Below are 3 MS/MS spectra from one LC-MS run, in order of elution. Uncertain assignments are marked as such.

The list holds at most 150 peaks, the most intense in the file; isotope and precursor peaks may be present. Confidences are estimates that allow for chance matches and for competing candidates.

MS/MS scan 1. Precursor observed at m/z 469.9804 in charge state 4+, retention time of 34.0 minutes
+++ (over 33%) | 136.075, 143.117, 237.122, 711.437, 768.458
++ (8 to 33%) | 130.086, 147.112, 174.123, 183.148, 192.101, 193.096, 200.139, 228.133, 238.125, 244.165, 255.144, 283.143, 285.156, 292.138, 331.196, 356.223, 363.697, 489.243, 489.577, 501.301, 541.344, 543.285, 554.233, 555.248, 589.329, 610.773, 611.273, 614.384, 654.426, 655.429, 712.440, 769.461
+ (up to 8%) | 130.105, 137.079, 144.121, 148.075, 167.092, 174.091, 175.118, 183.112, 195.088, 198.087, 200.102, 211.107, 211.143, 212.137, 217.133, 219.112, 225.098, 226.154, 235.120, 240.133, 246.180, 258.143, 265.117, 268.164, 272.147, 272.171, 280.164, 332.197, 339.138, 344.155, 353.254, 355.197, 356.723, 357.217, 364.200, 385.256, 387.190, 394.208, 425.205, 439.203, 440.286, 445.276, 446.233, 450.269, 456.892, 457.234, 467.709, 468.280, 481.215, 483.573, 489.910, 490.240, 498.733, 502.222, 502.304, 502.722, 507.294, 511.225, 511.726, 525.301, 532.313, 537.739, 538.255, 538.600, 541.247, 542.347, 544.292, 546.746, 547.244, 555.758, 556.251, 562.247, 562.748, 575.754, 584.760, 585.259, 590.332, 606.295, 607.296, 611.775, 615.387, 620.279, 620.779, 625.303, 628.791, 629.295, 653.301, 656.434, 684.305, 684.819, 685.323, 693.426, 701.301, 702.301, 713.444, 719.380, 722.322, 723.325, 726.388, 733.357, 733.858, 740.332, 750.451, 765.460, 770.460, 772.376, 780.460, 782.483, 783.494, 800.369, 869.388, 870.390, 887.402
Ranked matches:
1) TYFPH(+57.02)FDVSHGSAQVK (toss-up)
2) (+57.02)-TYFPHFDVSHGSAQVK (long shot)
3) TYFPHFD(+57.02)VSHGSAQVK (long shot)
Localization is not certain.
Peaks accounted for, taking the likeliest candidate: 130.09: y1-NH3, 136.08: immonium Y, 137.08: immonium Y isotope, 147.11: y1, 237.12: a2, 238.13: a2 isotope, 246.18: y2, 258.14: y5-NH3^2, 265.12: b2, 344.16: GSAQ internal, 363.70: y7^2, 364.20: y7^2 isotope, 445.28: y4, 456.89: y12^3, 489.24: y13^3, 489.58: y13^3 isotope, 489.91: y13^3 2nd isotope, 532.31: y5, 554.23: PH(+57.02)FD internal, 556.25: H(+57.02)FDV internal, 589.33: y6, 590.33: y6 isotope, 653.30: PH(+57.02)FDV internal, 726.39: y7, 733.36: y13^2, 733.86: y13^2 isotope, 740.33: PH(+57.02)FDVS internal

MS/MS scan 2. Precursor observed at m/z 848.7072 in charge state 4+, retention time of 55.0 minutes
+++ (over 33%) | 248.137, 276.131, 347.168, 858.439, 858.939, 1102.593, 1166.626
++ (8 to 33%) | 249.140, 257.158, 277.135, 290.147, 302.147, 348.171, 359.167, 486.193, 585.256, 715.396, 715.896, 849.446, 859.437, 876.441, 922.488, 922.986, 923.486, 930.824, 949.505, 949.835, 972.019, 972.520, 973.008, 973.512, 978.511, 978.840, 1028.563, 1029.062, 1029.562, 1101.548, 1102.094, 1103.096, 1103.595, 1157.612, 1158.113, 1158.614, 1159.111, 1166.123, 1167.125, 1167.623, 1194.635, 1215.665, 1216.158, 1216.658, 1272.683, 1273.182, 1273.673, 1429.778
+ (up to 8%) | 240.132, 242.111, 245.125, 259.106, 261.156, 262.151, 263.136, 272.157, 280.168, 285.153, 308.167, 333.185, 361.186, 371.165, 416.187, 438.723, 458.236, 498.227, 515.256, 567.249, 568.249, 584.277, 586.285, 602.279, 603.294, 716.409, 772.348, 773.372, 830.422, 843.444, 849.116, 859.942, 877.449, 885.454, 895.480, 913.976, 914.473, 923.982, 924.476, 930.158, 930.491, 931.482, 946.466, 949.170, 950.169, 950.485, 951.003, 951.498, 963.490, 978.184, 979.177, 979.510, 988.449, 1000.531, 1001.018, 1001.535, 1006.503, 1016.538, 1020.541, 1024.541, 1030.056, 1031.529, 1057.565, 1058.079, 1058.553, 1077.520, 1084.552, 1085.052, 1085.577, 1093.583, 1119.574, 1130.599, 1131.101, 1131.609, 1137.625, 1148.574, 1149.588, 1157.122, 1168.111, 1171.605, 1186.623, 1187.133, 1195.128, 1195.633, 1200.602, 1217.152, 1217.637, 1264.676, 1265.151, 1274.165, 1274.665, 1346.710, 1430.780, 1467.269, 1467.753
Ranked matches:
1) (+57.02)-AFAISGPFNVQFLVKGNDVLVIEC(+57.02)NLRASR (likely)
Peaks accounted for: 242.11: SGP internal, 245.13: y2-NH3, 248.14: a2, 249.14: a2 isotope, 261.16: FL internal, 262.15: y2, 272.16: AIS internal, 276.13: b2, 277.14: b2 isotope, 302.15: GPF internal, 333.19: y3, 347.17: b3, 348.17: b3 isotope, 359.17: PFN internal, 361.19: FNV internal, 416.19: GPFN internal, 438.72: y7^2, 458.24: PFNV internal, 586.29: b6-H2O, 715.40: y12^2, 715.90: y12^2 isotope, 716.41: y6, 830.42: b8-H2O, 858.44: y15^2, 858.94: y15^2 isotope, 859.44: y15^2 2nd isotope, 859.94: y15^2 3rd isotope, 876.44: y7, 877.45: y7 isotope, 913.98: y16-NH3^2, 914.47: y16-NH3^2 isotope, 922.49: y16^2, 922.99: y16^2 isotope, 923.49: y16^2 2nd isotope, 923.98: y16^2 3rd isotope, 930.16: y24^3, 930.49: y24^3 isotope, 930.82: y24^3 2nd isotope, 949.17: y25^3, 949.51: y25^3 isotope, 949.84: y25^3 2nd isotope, 950.17: y25^3 3rd isotope, 972.02: y17^2, 972.52: y17^2 isotope, 978.18: y26^3, 978.51: y26^3 isotope, 978.84: y26^3 2nd isotope, 979.18: y26^3 3rd isotope, 988.45: y8-NH3, 1020.54: b27^3, 1028.56: y18^2, 1029.06: y18^2 isotope, 1029.56: y18^2 2nd isotope, 1030.06: y18^2 3rd isotope, 1031.53: b19^2, 1093.58: y19-NH3^2, 1101.55: y9-NH3, 1102.09: y19^2, 1102.59: y19^2 isotope, 1103.10: y19^2 2nd isotope, 1103.60: y19^2 3rd isotope, 1157.12: y20-H2O^2, 1157.61: y20-NH3^2, 1158.11: y20-NH3^2 isotope, 1158.61: y20-NH3^2 2nd isotope, 1159.11: y20-NH3^2 3rd isotope, 1166.12: y20^2, 1166.63: y20^2 isotope, 1167.13: y20^2 2nd isotope, 1167.62: y20^2 3rd isotope, 1200.60: y10-NH3, 1215.67: y21^2, 1216.16: y21^2 isotope, 1216.66: y21^2 2nd isotope, 1217.15: y21^2 3rd isotope, 1217.64: y10, 1272.68: y22^2, 1273.18: y22^2 isotope, 1273.67: y22^2 2nd isotope, 1274.17: y22^2 3rd isotope, 1429.78: y12, 1430.78: y12 isotope

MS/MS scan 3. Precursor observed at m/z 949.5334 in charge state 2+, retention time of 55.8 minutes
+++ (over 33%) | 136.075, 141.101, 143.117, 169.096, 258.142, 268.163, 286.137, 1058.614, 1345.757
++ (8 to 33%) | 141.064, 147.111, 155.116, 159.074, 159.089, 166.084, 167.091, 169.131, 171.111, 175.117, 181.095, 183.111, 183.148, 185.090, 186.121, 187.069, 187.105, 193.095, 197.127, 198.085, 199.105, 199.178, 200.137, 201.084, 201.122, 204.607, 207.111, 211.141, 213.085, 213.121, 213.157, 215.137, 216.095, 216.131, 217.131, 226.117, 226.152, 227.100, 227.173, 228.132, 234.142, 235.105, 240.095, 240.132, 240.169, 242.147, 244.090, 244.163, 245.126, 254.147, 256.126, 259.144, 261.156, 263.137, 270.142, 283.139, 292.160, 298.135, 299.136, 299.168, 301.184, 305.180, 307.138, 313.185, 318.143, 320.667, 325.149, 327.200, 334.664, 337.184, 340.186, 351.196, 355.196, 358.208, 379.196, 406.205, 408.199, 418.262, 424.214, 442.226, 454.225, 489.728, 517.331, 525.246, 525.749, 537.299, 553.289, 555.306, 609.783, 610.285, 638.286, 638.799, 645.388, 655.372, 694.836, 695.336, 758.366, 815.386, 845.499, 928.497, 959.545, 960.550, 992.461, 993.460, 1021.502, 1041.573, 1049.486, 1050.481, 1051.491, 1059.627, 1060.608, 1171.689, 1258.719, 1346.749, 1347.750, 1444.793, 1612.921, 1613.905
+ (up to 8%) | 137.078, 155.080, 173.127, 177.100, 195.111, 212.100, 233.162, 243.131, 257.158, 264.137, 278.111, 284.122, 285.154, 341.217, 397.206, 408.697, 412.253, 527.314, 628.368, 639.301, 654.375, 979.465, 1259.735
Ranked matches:
1) (+57.02)-VEPAVSSIVNSIQVLASK (likely)
Peaks accounted for: 147.11: y1, 216.13: y2-H2O, 234.14: y2, 258.14: a2, 259.14: a2 isotope, 268.16: PAV internal, 286.14: b2, 298.14: EPA internal, 305.18: y3, 327.20: IVN internal, 341.22: IQV internal, 355.20: a3, 397.21: EPAV internal, 412.25: QVLA internal, 418.26: y4, 442.23: PAVSS internal, 454.23: b4, 517.33: y5, 553.29: b5, 555.31: PAVSSI internal, 628.37: y6-NH3, 645.39: y6, 845.50: y8, 959.55: y9, 960.55: y9 isotope, 1041.57: y10-NH3, 1058.61: y10, 1171.69: y11, 1258.72: y12, 1345.76: y13, 1346.75: y13 isotope, 1347.75: y13 2nd isotope, 1612.92: y16

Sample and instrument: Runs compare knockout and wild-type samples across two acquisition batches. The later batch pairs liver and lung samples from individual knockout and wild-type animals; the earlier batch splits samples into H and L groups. Recorded for this sample: genotype: wild type. The sample was digested using trypsin. Ions fragmented via HCD.